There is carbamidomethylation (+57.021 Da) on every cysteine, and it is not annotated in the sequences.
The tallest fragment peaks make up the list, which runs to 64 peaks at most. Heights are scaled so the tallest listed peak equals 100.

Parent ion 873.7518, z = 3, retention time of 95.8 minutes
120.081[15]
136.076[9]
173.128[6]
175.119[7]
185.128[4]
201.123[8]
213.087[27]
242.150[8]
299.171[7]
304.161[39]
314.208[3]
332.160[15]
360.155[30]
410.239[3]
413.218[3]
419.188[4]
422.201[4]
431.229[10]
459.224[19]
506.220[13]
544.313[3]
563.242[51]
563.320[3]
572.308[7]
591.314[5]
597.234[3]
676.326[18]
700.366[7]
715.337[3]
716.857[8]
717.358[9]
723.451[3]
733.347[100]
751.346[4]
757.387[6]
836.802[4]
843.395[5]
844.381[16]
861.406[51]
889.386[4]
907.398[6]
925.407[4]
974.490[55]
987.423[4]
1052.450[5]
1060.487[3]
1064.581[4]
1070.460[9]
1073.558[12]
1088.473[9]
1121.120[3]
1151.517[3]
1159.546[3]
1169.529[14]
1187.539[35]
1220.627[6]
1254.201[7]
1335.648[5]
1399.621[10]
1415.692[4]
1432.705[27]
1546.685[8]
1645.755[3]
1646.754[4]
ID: SLLGGYCSSYVPDFVLQGIGSDER, very strong, 99%
Modifications: only the fixed ones
Molecular formula: C115H175N29O39S
Theoretical neutral mass: 2618.2323 Da
Mass error: +0.5 ppm
Matched intensity: 90%
Bond coverage: 19 of 23
Observed mass: 2618.234 Da
Order taken from the database: S1-L2, G4-Y6
Annotation: 733.35 y7 | 974.49 y9 | 563.24 y5 | 861.41 y8 | 304.16 y2 | 1187.54 b11 | 360.16 int. PDF | 213.09 int. PD | 1432.71 y13 | 459.22 int. VPDF | 676.33 y6 | 844.38 y8-NH3 | 120.08 imm(F) | 1169.53 b11-H2O | 506.22 y4 | 1073.56 y10 | 1399.62 b13 | 1070.46 b10-H2O | 1088.47 b10 | 136.08 imm(Y) | 717.36 y13^2 iso1 | 242.15 int. LQ | 1546.69 b14 | 201.12 b2 | 716.86 y13^2 | 700.37 int. PDFVLQ | 175.12 y1 | 299.17 int. LQG | 572.31 int. PDFVL | 757.39 y14-H2O^2 | 173.13 a2 | 907.40 b9-H2O | 1220.63 y11 | 591.31 b6 | 843.40 y8-H2O | 1335.65 y12 | 1415.69 y13-NH3 | 1646.75 b15 iso1 | 422.20 y8-H2O^2 | 419.19 y3 | 925.41 b9 | 751.35 b7 | 563.32 a6 | 410.24 b5-H2O | 715.34 y7-H2O | 314.21 b3 | 1645.76 b15 | 1159.55 a11

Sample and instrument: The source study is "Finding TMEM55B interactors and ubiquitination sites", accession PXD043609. This sample is of Homo sapiens origin. The sample: strain: U2OS; material: cells; genotype: overexpression of TMEM55B-GFP; extract: GFP immunoprecipitation, gel bands. The digestion used trypsin. Instrument: Orbitrap Fusion Lumos (fragmentation by HCD).